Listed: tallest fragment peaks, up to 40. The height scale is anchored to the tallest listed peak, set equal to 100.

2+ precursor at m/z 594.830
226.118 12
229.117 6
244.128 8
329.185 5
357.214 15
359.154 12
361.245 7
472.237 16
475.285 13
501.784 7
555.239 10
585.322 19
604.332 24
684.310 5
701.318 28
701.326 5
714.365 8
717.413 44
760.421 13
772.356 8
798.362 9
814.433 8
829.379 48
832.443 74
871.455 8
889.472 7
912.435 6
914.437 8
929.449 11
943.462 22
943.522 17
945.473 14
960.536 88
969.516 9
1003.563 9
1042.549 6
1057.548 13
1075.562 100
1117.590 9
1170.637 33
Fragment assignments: 229.117 (b2), 244.128 (int DK), 357.214 (b3), 359.154 (int DKD), 361.245 (y3), 472.237 (b4), 475.285 (y4), 585.322 (b5), 604.332 (y5), 714.365 (b6), 717.413 (y6), 814.433 (y7-H2O), 832.443 (y7), 912.435 (b8-NH3), 929.449 (b8), 943.522 (y8-NH3), 960.536 (y8), 1042.549 (b9), 1057.548 (y9-H2O), 1075.562 (y9)
Best hit: LDKDLENTLK
Posterior probability: 99%
Other possibilities: none
Modified residues: none
Theoretical neutral mass: 1187.6398 Da
Share of listed intensity explained: 65%
Bonds covered: 9 of 9
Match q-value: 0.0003
Taxon: Caulobacter vibrioides
Precursor neutral mass: 1187.645 Da
Specificity: one end was not made by the enzyme

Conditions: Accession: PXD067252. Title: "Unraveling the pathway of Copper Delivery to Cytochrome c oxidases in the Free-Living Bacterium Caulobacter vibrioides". In terms of species, the sample is from Caulobacter vibrioides NA1000. Conditions of this sample: strain: NA1000; material: whole cells. The protease used was trypsin. The instrument used was timsTOF Pro.